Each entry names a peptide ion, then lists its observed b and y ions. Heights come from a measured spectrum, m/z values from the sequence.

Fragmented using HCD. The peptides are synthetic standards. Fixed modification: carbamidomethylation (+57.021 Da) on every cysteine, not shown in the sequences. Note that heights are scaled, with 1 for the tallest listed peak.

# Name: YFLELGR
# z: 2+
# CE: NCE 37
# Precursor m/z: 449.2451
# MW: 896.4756
peak_mz	Rel. Int.	assignment
175.12	0.20	y1
232.14	0.09	y2
294.18	0.01	y5(2+)
311.14	0.11	b2
345.22	0.42	y3
424.22	0.01	b3
474.27	0.39	y4
587.35	1.00	y5
734.42	0.32	y6
$$$$

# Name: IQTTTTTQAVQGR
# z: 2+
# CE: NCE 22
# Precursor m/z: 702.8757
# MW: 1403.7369
peak_mz	Rel. Int.	assignment
175.12	0.02	y1
232.14	0.18	y2
242.15	0.73	b2
343.20	0.21	b3
360.20	0.27	y3
444.25	0.07	b4
459.27	0.13	y4
530.30	0.15	y5
545.29	0.04	b5
582.30	0.12	y11(2+)
646.33	0.15	y12(2+)
646.34	0.15	b6
658.36	0.14	y6
747.39	0.02	b7
759.41	0.21	y7
860.46	0.27	y8
875.45	0.05	b8
946.48	0.05	b9
961.51	0.26	y9
1045.55	0.08	b10
1062.55	0.27	y10
1163.60	1.00	y11
1173.61	0.08	b11
1230.63	0.01	b12
1291.66	0.01	y12
$$$$

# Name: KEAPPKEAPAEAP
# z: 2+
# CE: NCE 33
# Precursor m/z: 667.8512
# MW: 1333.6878
peak_mz	Rel. Int.	assignment
116.07	1.00	y1
187.11	0.73	y2
258.14	0.09	b2
316.15	0.03	y3
329.18	0.52	b3
426.23	0.12	b4
474.76	0.06	b9(2+)
484.24	0.07	y5
510.28	0.15	b10(2+)
523.29	0.18	b5
539.28	0.06	y11(2+)
574.80	0.43	b11(2+)
610.32	0.85	b12(2+)
651.38	0.06	b6
780.43	0.07	b7
851.46	0.30	b8
909.47	0.07	y9
948.51	0.04	b9
1006.52	0.24	y10
1019.55	0.11	b10
1077.56	0.09	y11
1148.59	0.38	b11
1219.63	0.36	b12
$$$$

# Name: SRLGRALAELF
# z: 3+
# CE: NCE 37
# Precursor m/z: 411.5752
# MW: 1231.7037
peak_mz	Rel. Int.	assignment
166.09	0.61	y1
244.14	0.04	b2
279.17	0.01	y2
285.68	0.10	b5(2+)
321.20	0.05	b6(2+)
357.22	0.01	b3
377.74	0.12	b7(2+)
413.26	0.27	b8(2+)
477.78	1.00	b9(2+)
534.32	0.02	b10(2+)
570.35	0.03	b5
641.38	0.01	b6
754.47	0.02	b7
825.51	0.03	b8
954.55	0.03	b9
$$$$